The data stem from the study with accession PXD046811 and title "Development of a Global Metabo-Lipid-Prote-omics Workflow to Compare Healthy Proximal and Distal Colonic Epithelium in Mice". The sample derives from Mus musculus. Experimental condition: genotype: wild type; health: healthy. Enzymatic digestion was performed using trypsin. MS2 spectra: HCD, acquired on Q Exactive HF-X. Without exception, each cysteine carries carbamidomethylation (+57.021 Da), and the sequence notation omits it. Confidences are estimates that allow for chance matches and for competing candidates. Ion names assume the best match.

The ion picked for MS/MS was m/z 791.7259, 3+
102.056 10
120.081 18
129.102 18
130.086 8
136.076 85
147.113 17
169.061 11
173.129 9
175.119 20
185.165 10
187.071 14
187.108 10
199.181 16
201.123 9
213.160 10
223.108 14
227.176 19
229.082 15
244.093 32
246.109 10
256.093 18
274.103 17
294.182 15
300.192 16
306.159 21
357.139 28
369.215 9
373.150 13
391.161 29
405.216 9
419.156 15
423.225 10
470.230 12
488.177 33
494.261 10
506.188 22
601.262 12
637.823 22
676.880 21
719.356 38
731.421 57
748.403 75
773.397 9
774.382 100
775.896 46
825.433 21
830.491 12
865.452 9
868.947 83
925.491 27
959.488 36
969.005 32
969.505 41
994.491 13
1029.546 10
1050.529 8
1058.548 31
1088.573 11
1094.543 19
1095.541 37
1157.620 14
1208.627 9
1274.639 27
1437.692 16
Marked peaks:
  102.06 a1
  120.08 imm. F
  129.10 y1-H2O
  130.09 y1-NH3
  136.08 imm. Y
  147.11 y1
  169.06 b2-H2O
  173.13 internal SI-CO
  185.17 internal VL-CO
  187.07 b2
  187.11 internal SV
  201.12 internal SI
  213.16 internal VL
  246.11 a3
  256.09 b3-H2O
  274.10 b3
  294.18 y2
  300.19 internal ISV
  419.16 b4-H2O
  506.19 b5-H2O
  637.82 y11^2+
  719.36 y12^2+
  731.42 y6
  775.90 y13^2+
  825.43 y14^2+
  830.49 y7
  868.95 y15^2+
  925.49 y16^2+
  969.01 y17^2+
  969.51 y17^2+ M+1
  1050.53 y18^2+
  1088.57 y9
  1274.64 y11
  1437.69 y12
Hits: {"EGSYSISVLYGEEEVPRSPFK": "99%"}
Modified residues: none | Theoretical neutral mass: 2372.1536 Da | Cleavages seen: 14 of 20 | Taxon: Mus musculus | Observed mass: 2372.156 Da